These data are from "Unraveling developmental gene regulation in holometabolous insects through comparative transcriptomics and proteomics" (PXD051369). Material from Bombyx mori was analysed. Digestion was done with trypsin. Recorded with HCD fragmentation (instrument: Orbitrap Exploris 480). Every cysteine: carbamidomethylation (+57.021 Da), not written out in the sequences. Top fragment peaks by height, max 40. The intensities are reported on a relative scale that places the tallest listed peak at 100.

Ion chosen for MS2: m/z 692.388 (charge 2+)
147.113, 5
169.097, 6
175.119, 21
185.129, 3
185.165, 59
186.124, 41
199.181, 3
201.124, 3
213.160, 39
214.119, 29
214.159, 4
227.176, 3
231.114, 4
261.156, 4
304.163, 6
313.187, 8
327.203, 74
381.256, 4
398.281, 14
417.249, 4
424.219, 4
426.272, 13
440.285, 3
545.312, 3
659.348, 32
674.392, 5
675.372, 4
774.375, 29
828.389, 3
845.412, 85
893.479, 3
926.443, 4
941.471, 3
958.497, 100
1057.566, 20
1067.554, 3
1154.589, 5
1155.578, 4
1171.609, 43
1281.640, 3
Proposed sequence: LVNVLADNQIER - 99%
Modified residues: none; Order not fixed by the main ion series: L1-V2, N8-Q9
Peak labels:
147.113, 5 ?
169.097, 6 ?
175.119, 21 y1
185.129, 3 internal-LA
185.165, 59 a2
186.124, 41 internal-VN-CO
199.181, 3 ?
201.124, 3 ?
213.160, 39 b2
214.119, 29 internal-VN
214.159, 4 ?
227.176, 3 ?
231.114, 4 ?
261.156, 4 ?
304.163, 6 y2
313.187, 8 internal-VNV
327.203, 74 b3
381.256, 4 ?
398.281, 14 ?
417.249, 4 y3
424.219, 4 ?
426.272, 13 b4
440.285, 3 ?
545.312, 3 ?
659.348, 32 y5
674.392, 5 ?
675.372, 4 ?
774.375, 29 y6
828.389, 3 y7-NH3
845.412, 85 y7
893.479, 3 ?
926.443, 4 ?
941.471, 3 y8-NH3
958.497, 100 y8
1057.566, 20 y9
1067.554, 3 ?
1154.589, 5 y10-NH3
1155.578, 4 ?
1171.609, 43 y10
1281.640, 3 ?